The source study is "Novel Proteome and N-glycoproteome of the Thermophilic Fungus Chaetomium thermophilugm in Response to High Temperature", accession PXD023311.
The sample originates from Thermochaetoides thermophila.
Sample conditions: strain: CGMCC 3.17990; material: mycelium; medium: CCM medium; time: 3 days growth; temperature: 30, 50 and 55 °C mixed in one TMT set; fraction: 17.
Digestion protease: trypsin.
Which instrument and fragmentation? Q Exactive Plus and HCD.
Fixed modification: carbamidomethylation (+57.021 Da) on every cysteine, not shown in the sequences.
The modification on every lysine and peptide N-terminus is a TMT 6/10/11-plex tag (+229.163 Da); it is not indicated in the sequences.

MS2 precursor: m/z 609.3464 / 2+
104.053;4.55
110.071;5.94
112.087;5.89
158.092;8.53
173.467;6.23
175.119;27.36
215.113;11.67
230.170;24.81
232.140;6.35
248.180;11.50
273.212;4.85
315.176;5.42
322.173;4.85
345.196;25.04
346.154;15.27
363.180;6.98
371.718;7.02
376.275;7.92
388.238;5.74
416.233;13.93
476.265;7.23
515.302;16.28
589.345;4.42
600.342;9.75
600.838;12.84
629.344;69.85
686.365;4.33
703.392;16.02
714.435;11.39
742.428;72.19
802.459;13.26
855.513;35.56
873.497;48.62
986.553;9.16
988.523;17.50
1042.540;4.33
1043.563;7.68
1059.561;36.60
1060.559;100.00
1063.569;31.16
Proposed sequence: DAVNIIMGR
Estimated confidence: 99%
Modified residues: only the fixed ones | Mass error: -1.5 ppm | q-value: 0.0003 | Protein: Phospho-2-dehydro-3-deoxyheptonate aldolase (CTHT_0044960, G0S988) | Protein positions: 48-56 | Organism: Chaetomium thermophilum | Precursor neutral mass: 1216.678 Da | Residues whose order the peaks leave open: none
Fragment annotation: [(104.053, "immonium M"), (112.087, "immonium R-NH3"), (158.092, "y1-NH3+"), (175.119, "y1+"), (215.113, "y2-NH3+"), (230.170, "intact tag"), (232.140, "y2+"), (345.196, "b1+"), (346.154, "y3-NH3+"), (363.180, "y3+"), (388.238, "a2+"), (416.233, "b2+"), (476.265, "y4+"), (515.302, "b3+"), (589.345, "y5+"), (600.342, "prec-H2O++"), (600.838, "prec-NH3++"), (629.344, "b4+"), (686.365, "y6-NH3+"), (703.392, "y6+"), (714.435, "a5+"), (742.428, "b5+"), (802.459, "y7+"), (855.513, "b6+"), (873.497, "y8+"), (986.553, "b7+")]